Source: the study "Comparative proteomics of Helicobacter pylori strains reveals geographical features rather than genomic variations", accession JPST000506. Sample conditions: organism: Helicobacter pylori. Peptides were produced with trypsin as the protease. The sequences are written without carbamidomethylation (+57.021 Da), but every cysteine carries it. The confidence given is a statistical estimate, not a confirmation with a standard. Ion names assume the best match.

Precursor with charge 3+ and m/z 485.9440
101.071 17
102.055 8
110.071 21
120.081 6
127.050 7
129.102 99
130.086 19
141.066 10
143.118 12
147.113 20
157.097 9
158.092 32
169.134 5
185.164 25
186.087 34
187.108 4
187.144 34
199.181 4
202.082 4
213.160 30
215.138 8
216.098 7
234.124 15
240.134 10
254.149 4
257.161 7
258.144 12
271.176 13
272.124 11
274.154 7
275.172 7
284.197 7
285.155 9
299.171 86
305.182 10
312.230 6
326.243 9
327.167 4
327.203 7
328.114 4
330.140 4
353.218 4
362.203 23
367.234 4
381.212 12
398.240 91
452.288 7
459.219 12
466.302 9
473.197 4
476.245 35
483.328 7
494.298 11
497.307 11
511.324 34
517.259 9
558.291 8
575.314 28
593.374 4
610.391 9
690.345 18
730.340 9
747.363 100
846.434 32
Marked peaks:
147.113  y_1
275.172  y_2
362.203  y_3
476.245  y_4
575.314  y_5
690.345  y_6
747.363  y_7
846.434  y_8
186.087  b_2
299.171  b_3
398.240  b_4
511.324  b_5
610.391  b_6
129.102  y_1-H2O
130.086  y_1-NH3
257.161  y_2-H2O
258.144  y_2-NH3
459.219  y_4-NH3
558.291  y_5-NH3
730.340  y_7-NH3
381.212  b_4-NH3
494.298  b_5-NH3
158.092  a_2
271.176  a_3
483.328  a_5
157.097  int. VG
185.164  int. IV-CO
202.082  int. NS
213.160  int. IV
216.098  int. SQ
272.124  int. VGD
284.197  int. AIV
312.230  int. VLV
326.243  int. IVL
330.140  int. NSQ
101.071  imm Q
Assignment: NAIVLVVGDVNSQK (secure)
Modified residues: none
Elemental formula: C63H110N18O21
Calculated monoisotopic mass: 1454.8093 Da
Error: +0.6 ppm
Cleavages seen: 12 of 13
Source protein: Zinc protease PqqE (pqqE, O25656)
Protein positions: 216-229
Species: Helicobacter pylori
Neutral mass: 1454.810 Da
Order taken from the database: N1-A2